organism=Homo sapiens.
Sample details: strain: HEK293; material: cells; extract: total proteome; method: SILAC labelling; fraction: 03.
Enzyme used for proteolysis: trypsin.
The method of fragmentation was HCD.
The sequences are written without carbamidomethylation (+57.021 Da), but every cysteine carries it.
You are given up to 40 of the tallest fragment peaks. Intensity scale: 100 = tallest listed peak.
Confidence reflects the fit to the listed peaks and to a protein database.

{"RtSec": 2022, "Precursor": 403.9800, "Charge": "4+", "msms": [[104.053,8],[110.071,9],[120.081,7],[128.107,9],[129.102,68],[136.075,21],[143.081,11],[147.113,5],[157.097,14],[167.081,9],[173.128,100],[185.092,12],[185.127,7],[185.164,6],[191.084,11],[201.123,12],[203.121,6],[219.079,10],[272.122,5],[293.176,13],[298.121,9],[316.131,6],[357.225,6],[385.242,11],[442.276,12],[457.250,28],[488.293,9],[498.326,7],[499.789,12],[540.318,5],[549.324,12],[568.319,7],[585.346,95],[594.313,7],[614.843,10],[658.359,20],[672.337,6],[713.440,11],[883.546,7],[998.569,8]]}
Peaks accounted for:
* 147.113 = y1 +K
* 488.293 = y4 +GQR
* 585.346 = y5 +P
* 293.176 = y5^2
* 713.440 = y6 +K
* 357.225 = y6^2
* 883.546 = y8 +GL
* 442.276 = y8^2
* 998.569 = y9 +D
* 499.789 = y9^2
* 549.324 = y10^2 +V
* 614.843 = y11^2 +M
* 658.359 = y12^2 +S
* 201.123 = b2 +SI
* 129.102 = y1-H2O
* 568.319 = y5-NH3
* 540.318 = y10-H2O^2
* 173.128 = a2
* 157.097 = internal PS-CO
* 167.081 = internal PS-H2O
* 185.092 = internal PS
* 191.084 = internal SM-CO
* 219.079 = internal SM
* 272.122 = internal VDG
* 298.121 = internal PSM-H2O
* 316.131 = internal PSM
* 104.053 = imm M
Potential peptides: {"SIPSMVDGLKPGQRK": "90%"}
Mods: none
Matched intensity: 79%
Bond coverage: 10 of 14
From protein: DNA topoisomerase 2-alpha (TOP2A, P11388)
Location: 714-728